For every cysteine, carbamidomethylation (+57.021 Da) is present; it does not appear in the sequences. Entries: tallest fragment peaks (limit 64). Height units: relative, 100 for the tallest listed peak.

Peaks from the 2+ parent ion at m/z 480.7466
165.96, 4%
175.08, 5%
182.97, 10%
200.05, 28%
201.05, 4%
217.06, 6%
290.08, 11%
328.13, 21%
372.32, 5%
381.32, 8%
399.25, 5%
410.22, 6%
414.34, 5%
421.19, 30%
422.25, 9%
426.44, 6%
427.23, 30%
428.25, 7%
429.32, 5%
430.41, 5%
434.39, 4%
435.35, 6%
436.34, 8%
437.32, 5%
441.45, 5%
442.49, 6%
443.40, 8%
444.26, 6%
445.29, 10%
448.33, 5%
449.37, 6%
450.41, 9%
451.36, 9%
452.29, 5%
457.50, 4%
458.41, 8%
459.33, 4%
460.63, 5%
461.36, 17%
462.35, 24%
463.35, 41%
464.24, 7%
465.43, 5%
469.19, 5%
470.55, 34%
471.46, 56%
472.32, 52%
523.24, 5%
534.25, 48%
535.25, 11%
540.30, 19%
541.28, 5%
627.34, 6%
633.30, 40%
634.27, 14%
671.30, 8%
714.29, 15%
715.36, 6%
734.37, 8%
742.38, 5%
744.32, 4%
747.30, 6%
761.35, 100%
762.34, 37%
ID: AQQVLMDR
Chance of being right: 0.99
Close rivals: n/a
Chemical formula: C39H69N13O13S | Intensity explained: 59% | Bonds covered: 7 of 7 | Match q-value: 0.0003 | Observed mass: 959.479 Da | Order not shown by the fragments: none
Ion assignments:
  175.08 y1
  290.08 y2
  421.19 y3
  534.25 y4
  633.30 y5
  761.35 y6
  381.32 y6^2
  445.29 y7^2
  200.05 b2
  328.13 b3
  427.23 b4
  540.30 b5
  671.30 b6
  744.32 y6-NH3
  436.34 y7-H2O^2
  182.97 b2-NH3
  410.22 b4-NH3
  523.24 b5-NH3
  399.25 a4
  471.46 prec-H2O^2
  422.25 y3 13C
  428.25 b4 13C
  535.25 y4 13C
  541.28 b5 13C
  634.27 y5 13C
  762.34 y6 13C

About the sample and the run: Proteins were digested with trypsin. MS instrument: LTQ Orbitrap Velos. Fragment masses are of low resolution, good to about 0.5 m/z.